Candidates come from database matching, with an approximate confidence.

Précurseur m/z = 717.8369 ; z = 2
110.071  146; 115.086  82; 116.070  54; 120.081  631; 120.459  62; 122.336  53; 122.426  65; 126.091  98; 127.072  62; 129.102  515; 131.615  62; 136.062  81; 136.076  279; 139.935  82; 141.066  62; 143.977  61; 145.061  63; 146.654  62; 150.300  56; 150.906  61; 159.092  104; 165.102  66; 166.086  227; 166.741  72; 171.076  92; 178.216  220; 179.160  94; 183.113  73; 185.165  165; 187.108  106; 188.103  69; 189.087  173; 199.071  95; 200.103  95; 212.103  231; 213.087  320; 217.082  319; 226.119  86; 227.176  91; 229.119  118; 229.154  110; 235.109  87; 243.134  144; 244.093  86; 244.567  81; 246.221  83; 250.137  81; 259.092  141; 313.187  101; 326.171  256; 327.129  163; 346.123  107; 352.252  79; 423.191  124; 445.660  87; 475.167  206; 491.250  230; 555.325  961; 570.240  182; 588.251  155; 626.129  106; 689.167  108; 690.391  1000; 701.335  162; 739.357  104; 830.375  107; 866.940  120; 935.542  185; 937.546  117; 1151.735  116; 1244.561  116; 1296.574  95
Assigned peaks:
166.086 y(1) +F
491.250 y(4) +PDL
217.082 b(2) +SE
346.123 b(3) +E
475.167 b(4) +E
588.251 b(5) +I
701.335 b(6) +L
830.375 b(7) +E
199.071 b(2)-H2O
570.240 b(5)-H2O
189.087 a(2)
326.171 internal PDL
327.129 internal NPD
120.081 immonium F
Assignment: SEEEILENPDLF 99%
Elemental formula: C63H95N13O25; Monoisotopic mass: 1433.6562 Da; Intensity explained: 27%; Protein match: Reticulocalbin-2 (RCN2, Q14257); Location: 284-295; Organism: Homo sapiens

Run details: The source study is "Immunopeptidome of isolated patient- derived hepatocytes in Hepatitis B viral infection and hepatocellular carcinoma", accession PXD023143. The sample derives from Homo sapiens. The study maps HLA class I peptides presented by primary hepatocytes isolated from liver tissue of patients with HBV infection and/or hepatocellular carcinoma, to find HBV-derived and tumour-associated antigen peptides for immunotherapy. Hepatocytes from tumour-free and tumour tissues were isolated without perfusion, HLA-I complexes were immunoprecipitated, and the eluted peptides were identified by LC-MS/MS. Recorded for this sample: extract: HLA-I bound peptides (immunoprecipitation). The peptides were not produced by a protease digestion step. The peptide ions were fragmented by HCD; the mass spectrometer was Orbitrap Fusion Lumos.